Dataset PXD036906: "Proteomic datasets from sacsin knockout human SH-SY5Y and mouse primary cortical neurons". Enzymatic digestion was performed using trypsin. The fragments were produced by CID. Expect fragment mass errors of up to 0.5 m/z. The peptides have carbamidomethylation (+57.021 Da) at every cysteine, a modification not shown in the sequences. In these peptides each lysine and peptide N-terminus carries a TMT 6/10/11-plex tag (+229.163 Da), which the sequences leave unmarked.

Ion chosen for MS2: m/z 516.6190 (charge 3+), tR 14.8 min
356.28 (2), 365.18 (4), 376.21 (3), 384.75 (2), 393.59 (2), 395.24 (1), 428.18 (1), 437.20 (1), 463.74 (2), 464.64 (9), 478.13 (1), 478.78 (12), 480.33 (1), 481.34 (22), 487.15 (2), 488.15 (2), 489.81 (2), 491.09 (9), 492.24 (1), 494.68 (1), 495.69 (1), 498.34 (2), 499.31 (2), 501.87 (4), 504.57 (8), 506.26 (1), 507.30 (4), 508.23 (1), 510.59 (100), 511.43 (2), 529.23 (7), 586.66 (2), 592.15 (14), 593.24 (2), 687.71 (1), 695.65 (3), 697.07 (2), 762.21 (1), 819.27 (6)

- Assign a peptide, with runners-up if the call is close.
  TGVSTSGHTDK - 99%

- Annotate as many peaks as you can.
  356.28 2 n/a
365.18 4 y_4^2+
376.21 3 y_1
384.75 2 n/a
393.59 2 n/a
395.24 1 n/a
428.18 1 n/a
437.20 1 n/a
463.74 2 n/a
464.64 9 n/a
478.13 1 n/a
478.78 12 b_8^2+ or y_7-H2O^2+
480.33 1 n/a
481.34 22 n/a
487.15 2 n/a
488.15 2 n/a
489.81 2 n/a
491.09 9 y_2
492.24 1 y_2 isotope
494.68 1 n/a
495.69 1 n/a
498.34 2 n/a
499.31 2 n/a
501.87 4 n/a
504.57 8 n/a
506.26 1 n/a
507.30 4 n/a
508.23 1 n/a
510.59 100 precursor-H2O^3+
511.43 2 n/a
529.23 7 b_9^2+
586.66 2 b_10^2+
592.15 14 y_3
593.24 2 y_3 isotope
687.71 1 n/a
695.65 3 n/a
697.07 2 n/a
762.21 1 n/a
819.27 6 b_7

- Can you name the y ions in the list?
  y1, y2, y3 and y4.

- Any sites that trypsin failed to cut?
  Missed cleavages: none.

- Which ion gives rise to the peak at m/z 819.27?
  You are looking at b_7 at m/z 819.27, which corresponds to the first 7 residues (TGVSTSG), charge 1+.